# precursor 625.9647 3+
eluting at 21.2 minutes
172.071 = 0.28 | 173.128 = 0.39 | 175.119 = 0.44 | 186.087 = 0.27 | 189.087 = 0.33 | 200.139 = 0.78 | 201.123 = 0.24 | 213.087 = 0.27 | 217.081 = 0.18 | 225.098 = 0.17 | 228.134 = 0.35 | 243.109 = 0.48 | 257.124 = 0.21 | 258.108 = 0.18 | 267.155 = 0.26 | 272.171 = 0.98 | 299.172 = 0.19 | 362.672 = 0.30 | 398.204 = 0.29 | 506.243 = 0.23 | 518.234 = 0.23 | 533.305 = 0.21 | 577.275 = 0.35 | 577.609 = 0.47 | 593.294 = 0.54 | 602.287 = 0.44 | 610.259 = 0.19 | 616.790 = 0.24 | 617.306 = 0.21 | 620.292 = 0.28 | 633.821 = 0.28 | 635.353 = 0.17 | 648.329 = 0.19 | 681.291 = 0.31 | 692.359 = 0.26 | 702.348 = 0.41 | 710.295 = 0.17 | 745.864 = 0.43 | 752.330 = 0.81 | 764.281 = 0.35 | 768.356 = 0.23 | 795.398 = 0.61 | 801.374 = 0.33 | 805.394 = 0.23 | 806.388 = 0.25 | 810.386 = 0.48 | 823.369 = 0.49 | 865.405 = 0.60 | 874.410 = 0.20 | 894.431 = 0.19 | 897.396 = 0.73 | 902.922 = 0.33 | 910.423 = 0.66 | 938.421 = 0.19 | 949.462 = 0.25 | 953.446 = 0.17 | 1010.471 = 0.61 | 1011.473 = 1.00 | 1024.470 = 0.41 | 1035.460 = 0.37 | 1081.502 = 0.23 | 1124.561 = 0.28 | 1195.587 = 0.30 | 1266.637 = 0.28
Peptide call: AGQESHAAITDFDRTEK, probability 99%
Elemental formula: C78H122N24O30 | Mass error: -1.9 ppm | Bond coverage: 13 of 16 | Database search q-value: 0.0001
Ion assignments: 186.087 -> internal GQ | 189.087 -> internal ES-CO | 217.081 -> internal ES | 225.098 -> internal SH | 257.124 -> b3 | 258.108 -> internal QE | 267.155 -> y4²⁺ | 398.204 -> y6²⁺ | 506.243 -> y8²⁺ | 533.305 -> y4 | 602.287 -> y16³⁺ | 610.259 -> b6 | 620.292 -> p-NH3³⁺ | 633.821 -> y11²⁺ | 648.329 -> y5 | 681.291 -> b7 | 702.348 -> y12²⁺ | 745.864 -> y13²⁺ | 752.330 -> b8 | 795.398 -> y6 | 801.374 -> y14-H2O²⁺ | 810.386 -> y14²⁺ | 865.405 -> b9 | 874.410 -> y15²⁺ | 902.922 -> y16²⁺ | 910.423 -> y7 | 1011.473 -> y8 | 1081.502 -> b11 | 1124.561 -> y9 | 1195.587 -> y10 | 1266.637 -> y11

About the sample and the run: The sample originates from Nicotiana benthamiana. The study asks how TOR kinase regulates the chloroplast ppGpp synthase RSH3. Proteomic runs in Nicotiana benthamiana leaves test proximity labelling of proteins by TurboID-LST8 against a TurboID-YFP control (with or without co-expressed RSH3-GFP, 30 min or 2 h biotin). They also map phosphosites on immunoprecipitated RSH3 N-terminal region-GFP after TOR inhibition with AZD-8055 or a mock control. Recorded for this sample: material: leaf; treatment: biotin labelling; time: 2 h; extract: streptavidin enrichment of biotinylated proteins. Protease for the digest: trypsin. The instrument in this experiment was Q Exactive; ions were fragmented by HCD.